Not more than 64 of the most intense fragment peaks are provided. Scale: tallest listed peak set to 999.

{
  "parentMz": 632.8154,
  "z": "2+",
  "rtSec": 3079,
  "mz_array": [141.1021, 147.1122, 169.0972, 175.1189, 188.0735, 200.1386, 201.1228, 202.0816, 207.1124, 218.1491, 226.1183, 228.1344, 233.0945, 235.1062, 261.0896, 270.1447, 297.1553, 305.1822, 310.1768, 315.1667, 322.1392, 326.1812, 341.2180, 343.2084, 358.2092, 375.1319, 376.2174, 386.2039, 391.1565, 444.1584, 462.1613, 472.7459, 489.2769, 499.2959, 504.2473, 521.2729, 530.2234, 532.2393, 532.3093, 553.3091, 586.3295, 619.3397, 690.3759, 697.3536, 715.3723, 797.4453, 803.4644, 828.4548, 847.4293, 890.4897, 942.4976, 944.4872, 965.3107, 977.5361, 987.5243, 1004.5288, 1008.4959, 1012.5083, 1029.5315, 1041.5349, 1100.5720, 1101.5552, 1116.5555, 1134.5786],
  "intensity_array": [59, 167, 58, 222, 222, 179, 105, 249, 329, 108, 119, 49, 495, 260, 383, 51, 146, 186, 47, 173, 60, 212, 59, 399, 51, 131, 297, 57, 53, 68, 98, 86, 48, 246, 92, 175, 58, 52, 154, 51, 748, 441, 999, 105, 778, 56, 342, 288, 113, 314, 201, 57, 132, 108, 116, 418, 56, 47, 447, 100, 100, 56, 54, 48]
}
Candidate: MENSLASGVASAK
Posterior probability: 99%
Mods: none | Chemical formula: C51H89N15O20S | Error: +2.6 ppm | Share of listed intensity explained: 47% | Backbone bonds with an ion: 10 of 12 | Organism: Rattus norvegicus | Measured neutral mass: 1263.616 Da
Explained peaks: 147.1122 -> y1 | 200.1386 -> y2-H2O | 201.1228 -> y2-NH3 | 202.0816 -> NS internal | 218.1491 -> y2 | 228.1344 -> GVA internal | 233.0945 -> a2 | 261.0896 -> b2 | 297.1553 -> NSL-H2O internal | 305.1822 -> y3 | 310.1768 -> y7^2 | 315.1667 -> NSL internal | 358.2092 -> y4-H2O | 375.1319 -> b3 | 376.2174 -> y4 | 386.2039 -> NSLA internal | 444.1584 -> b4-H2O | 462.1613 -> b4 | 532.3093 -> y6 | 619.3397 -> y7 | 690.3759 -> y8 | 803.4644 -> y9 | 890.4897 -> y10 | 1004.5288 -> y11 | 1116.5555 -> y12-NH3

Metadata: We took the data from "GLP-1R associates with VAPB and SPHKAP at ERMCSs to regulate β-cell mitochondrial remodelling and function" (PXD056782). The sample was obtained from Rattus norvegicus. The study asks how the activated GLP-1 receptor in pancreatic beta cells links to mitochondrial remodelling. Anti-FLAG co-immunoprecipitates from rat INS-1 832/3 cells stably expressing SNAP/FLAG-tagged human GLP-1R were analysed by label-free LC-MS/MS to define receptor interactors under vehicle versus brief agonist stimulation. The sample: material: beta cell line (insulinoma cells); extract: anti-FLAG co-immunoprecipitate, on-bead tryptic digest. Peptides were generated by digestion with trypsin. Measured on Q Exactive (HCD).